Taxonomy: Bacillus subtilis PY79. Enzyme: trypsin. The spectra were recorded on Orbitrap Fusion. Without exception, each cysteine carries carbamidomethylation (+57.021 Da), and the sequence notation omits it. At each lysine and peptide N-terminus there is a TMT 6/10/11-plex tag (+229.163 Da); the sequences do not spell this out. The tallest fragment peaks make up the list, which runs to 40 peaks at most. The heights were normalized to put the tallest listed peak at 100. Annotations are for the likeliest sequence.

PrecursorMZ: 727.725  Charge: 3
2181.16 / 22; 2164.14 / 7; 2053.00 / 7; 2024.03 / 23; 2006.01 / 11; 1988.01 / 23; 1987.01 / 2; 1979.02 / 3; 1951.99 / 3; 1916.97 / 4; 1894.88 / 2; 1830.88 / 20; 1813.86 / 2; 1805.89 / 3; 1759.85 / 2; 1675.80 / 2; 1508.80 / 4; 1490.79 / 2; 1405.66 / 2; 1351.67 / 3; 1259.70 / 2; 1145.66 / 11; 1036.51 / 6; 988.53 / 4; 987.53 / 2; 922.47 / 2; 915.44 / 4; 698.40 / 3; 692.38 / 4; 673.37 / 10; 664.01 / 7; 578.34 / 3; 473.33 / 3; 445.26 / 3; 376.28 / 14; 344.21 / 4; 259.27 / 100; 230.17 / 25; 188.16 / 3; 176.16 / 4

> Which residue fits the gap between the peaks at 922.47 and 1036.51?
For a gap of 114.04, the match is asparagine (N), with residue mass 114.04.

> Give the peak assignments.
376.28: y1
578.34: y3
692.38: y4
922.47: y6
1036.51: y7
1508.80: y9
344.21: b1
445.26: b2
673.37: b4
1145.66: b6
1259.70: b7
1805.89: b12
1490.79: y9-H2O
2181.16: parent
230.17: tag ion

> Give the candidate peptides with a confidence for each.
NTLDKDNTENSDK, near certain, 99%

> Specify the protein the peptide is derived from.
DNA-directed RNA polymerase subunit beta (rpoB, P37870), residues 219 to 231.

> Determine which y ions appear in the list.
y1, y3, y4, y6, y7 and y9.